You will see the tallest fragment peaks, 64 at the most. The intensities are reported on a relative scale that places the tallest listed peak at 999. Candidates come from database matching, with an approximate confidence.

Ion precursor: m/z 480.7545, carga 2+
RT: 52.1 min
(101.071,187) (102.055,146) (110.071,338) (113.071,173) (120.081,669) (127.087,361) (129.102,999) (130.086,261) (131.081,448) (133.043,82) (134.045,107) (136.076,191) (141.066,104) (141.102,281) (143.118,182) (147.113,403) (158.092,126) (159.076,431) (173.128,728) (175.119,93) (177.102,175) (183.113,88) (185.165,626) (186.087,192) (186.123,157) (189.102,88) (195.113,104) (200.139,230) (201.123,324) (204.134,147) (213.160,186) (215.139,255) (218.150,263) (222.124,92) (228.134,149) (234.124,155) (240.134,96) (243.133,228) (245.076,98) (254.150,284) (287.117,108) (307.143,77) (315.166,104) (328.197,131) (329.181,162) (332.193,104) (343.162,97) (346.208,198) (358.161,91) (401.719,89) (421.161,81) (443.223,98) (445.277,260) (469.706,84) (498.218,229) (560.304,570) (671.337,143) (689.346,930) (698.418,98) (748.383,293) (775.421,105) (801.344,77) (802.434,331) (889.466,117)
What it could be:
1) ASLEDVQAK, probability 0.99
Molecular formula: C40H69N11O16; Precursor mass error: +2.2 ppm; Matched intensity: 50%; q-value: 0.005; Source protein: Serpin B3 (SERPINB3, P29508); Protein's organism: Homo sapiens; Observed mass: 959.494 Da
Peak assignments:
147.113: y1
218.150: y2
346.208: y3
445.277: y4
560.304: y5
689.346: y6
802.434: y7
401.719: y7(2+)
889.466: y8
159.076: b2
129.102: y1-18
130.086: y1-17
200.139: y2-18
201.123: y2-17
328.197: y3-18
329.181: y3-17
671.337: y6-18
141.066: b2-18
254.150: b3-18
498.218: b5-18
131.081: a2
343.162: internal DVQ
358.161: internal LED
101.071: imm. Q
102.055: imm. E

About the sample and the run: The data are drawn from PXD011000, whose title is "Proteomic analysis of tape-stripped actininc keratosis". The sample derives from Homo sapiens. The sample: material: skin stratum corneum (tape strip); clinical group: actinic keratosis lesion. Proteolysis was carried out with trypsin. Run on Q Exactive, fragmented with HCD.